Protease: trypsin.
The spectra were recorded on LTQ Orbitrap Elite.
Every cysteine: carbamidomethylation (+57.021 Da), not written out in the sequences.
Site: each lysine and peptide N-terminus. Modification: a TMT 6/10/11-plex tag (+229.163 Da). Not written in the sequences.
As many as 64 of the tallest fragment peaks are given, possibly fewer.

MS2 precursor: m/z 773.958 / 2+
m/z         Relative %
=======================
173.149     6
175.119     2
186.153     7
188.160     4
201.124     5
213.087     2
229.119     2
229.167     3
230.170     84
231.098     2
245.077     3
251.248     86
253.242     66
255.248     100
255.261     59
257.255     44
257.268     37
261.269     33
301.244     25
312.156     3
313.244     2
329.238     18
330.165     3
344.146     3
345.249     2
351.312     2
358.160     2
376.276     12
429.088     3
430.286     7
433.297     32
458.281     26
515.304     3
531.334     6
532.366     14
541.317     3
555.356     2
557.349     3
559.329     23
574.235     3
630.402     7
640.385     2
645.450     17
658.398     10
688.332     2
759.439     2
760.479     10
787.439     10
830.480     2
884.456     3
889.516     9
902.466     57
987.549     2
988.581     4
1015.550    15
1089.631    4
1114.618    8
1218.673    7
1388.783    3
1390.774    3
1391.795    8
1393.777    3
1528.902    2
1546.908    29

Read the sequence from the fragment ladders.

From precursor m/z 773.958 and charge 2+, the neutral mass comes to 1545.901 Da.

y ladder (C-terminus first), start = water + proton (19.018):
y1 376.276: +357.258 = K(+229.16)
y2 433.297: +57.021 = G
y3 532.366: +99.069 = V
y4 645.450: +113.084 = L/I
y5 760.479: +115.029 = D
y6 889.516: +129.037 = E
y7 988.581: +99.065 = V
y8 1089.631: +101.050 = T
y9 1218.673: +129.042 = E
Last y ion to MH+: 328.24 = V with the terminal +229.16

Series: b; read from: N-terminus; start: a proton (1.007):
b1 329.238: +328.231 = V with the terminal +229.16
b2 458.281: +129.043 = E
b3 559.329: +101.048 = T
b4 658.398: +99.069 = V
b5 787.439: +129.041 = E
b6 902.466: +115.027 = D
b7 1015.550: +113.084 = L/I
b8 1114.618: +99.068 = V
Between the last b ion and the whole peptide (MH+ - H2O): 414.28 = a gap that could be G + K(+229.16)

Result: VETVEDLVGK, 1545.902 Da (calculated). The mass differences alone cannot distinguish L from I.

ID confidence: confident
Fragment annotation:
y1: 376.276
y2: 433.297
y3: 532.366
y4: 645.450
y5: 760.479
y6: 889.516
y7: 988.581
y8: 1089.631
y9: 1218.673
b1: 329.238
b2: 458.281
b3: 559.329
b4: 658.398
b5: 787.439
b6: 902.466
b7: 1015.550
b8: 1114.618
b3-H2O: 541.317
b4-H2O: 640.385
b6-H2O: 884.456
a1: 301.244
a2: 430.286
a3: 531.334
a4: 630.402
a7: 987.549
precursor: 1546.908
internal ETV-H2O: 312.156
internal ETV: 330.165
internal VED: 344.146
internal EDL: 358.160
cleaved tag: 230.170